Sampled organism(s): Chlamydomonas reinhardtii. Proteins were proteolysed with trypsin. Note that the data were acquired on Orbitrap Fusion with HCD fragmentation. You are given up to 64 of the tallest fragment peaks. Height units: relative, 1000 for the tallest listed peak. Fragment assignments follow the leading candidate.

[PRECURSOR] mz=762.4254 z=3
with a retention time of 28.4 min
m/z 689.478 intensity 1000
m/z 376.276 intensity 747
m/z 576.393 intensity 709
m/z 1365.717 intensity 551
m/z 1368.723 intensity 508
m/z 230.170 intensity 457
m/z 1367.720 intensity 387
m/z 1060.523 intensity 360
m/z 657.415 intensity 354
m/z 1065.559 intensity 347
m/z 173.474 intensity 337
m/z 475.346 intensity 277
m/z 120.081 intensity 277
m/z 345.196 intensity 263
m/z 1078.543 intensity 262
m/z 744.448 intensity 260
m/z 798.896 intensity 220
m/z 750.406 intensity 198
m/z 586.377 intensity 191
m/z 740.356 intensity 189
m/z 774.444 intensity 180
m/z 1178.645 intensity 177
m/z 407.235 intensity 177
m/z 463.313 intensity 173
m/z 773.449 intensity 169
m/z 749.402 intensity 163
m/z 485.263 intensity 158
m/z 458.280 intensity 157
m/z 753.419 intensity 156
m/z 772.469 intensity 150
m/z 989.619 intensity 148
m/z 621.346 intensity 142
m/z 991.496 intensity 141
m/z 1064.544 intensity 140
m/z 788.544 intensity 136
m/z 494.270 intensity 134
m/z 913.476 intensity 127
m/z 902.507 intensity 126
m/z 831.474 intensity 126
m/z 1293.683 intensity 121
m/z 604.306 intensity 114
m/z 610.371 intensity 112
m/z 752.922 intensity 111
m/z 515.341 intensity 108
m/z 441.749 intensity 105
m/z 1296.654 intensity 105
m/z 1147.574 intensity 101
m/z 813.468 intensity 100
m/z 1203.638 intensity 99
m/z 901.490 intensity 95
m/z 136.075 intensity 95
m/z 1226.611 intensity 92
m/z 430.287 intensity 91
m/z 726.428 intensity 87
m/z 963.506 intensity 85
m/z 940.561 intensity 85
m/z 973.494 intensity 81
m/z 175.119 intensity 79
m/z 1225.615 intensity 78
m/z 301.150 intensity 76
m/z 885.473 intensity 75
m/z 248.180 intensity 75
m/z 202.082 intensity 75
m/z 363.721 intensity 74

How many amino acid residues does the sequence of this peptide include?
The peptide has 18 residues.

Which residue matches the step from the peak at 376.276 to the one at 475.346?
Difference 99.070, in line with valine (V) (residue mass 99.068).

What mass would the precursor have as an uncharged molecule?
Result 2284.254 Da; calc: (m/z − 1.00728) × 3.

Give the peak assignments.
y1 = 376.276 | y2 = 475.346 | y3 = 576.393 | y4 = 689.478 | y5 = 788.544 | y7 = 989.619 | b3 = 515.341 | b4 = 586.377 | b5 = 657.415 | b6 = 744.448 | b7 = 831.474 | b9 = 1078.543 | b10 = 1225.615 | b11 = 1296.654 | b7-H2O = 813.468 | b8-H2O = 973.494 | b9-H2O = 1060.523 | internal SN = 202.082 | internal SNV = 301.150 | imm. F = 120.081 | tag ion = 230.170 | b10 13C = 1226.611

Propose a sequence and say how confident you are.
[TMT6plex]-TLAAASSC[Carbamidomethyl]SFASNVITVK[TMT6plex]
Confidence: confident

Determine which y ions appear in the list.
y1, y2, y3, y4, y5 and y7.